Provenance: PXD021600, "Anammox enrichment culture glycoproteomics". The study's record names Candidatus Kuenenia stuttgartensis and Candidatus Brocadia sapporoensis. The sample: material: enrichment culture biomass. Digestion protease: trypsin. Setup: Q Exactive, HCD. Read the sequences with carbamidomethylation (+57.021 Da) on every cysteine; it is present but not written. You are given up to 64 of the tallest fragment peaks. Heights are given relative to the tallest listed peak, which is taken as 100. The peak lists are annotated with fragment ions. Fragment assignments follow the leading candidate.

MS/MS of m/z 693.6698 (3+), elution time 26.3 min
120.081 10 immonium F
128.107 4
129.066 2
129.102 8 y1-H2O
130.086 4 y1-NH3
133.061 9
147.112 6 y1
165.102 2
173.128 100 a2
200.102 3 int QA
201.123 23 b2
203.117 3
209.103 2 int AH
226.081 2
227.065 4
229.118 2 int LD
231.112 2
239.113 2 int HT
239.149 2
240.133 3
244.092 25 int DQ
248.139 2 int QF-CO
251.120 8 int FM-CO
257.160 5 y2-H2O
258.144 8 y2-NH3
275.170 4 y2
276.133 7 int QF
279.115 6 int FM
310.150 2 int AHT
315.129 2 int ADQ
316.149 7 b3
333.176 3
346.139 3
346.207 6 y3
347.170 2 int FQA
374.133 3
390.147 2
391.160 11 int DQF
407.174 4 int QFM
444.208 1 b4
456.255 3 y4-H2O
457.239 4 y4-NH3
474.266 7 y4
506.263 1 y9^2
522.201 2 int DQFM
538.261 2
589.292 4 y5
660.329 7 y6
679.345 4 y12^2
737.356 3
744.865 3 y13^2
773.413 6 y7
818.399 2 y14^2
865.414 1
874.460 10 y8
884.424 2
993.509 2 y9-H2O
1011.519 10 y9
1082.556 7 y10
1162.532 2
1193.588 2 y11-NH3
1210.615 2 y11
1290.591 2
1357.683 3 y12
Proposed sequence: SLDQFMFQAHTLADQAQK
Chance of being right: 0.99
Next best: none found
Modifications: none
Monoisotopic mass: 2077.9891 Da
Mass error: -0.7 ppm
Matched intensity: 86%
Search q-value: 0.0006
Source protein: Putative hydroxylamine oxidoreductase hao (hao_2, A0A2C9CG41)
Residues: 393-410
Protein's organism: Kuenenia stuttgartiensis
Measured neutral mass: 2077.988 Da
Order not fixed by the main ion series: S1-L2